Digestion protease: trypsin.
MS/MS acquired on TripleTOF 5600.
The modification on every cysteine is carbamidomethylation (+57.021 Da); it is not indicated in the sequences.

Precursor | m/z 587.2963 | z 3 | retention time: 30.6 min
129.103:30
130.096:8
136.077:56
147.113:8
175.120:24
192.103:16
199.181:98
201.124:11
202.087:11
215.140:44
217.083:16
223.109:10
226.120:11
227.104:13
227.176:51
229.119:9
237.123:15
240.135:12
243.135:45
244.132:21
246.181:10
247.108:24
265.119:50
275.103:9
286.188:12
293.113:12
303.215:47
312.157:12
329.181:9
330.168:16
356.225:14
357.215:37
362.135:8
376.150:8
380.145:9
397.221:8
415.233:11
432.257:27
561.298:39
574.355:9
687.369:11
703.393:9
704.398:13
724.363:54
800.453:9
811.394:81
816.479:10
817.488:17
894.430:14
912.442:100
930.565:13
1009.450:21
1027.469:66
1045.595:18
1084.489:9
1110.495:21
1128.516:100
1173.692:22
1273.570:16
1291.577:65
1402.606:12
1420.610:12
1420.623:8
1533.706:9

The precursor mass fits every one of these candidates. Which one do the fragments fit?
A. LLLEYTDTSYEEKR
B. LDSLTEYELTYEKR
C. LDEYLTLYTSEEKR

A. Per candidate, the matched b and y ions number 13 for A, 4 for B and 6 for C.

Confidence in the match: 99%
Interpreted peaks: {"136.077": "immonium Y", "175.120": "y_1", "199.181": "a_2", "215.140": "int LE-CO", "217.083": "int TD", "227.176": "b_2", "237.123": "int YT-CO", "243.135": "int LE", "247.108": "int YT-H2O", "265.119": "int YT", "275.103": "int EY-H2O", "286.188": "y_2-NH3", "293.113": "int EY", "303.215": "y_2", "362.135": "int YTD-H2O", "380.145": "int YTD", "415.233": "y_3-NH3", "432.257": "y_3", "561.298": "y_4", "724.363": "y_5", "811.394": "y_6", "894.430": "y_7-H2O", "912.442": "y_7", "1009.450": "y_8-H2O", "1027.469": "y_8", "1128.516": "y_9", "1273.570": "y_10-H2O", "1291.577": "y_10", "1402.606": "y_11-H2O", "1420.623": "y_11", "1533.706": "y_12"}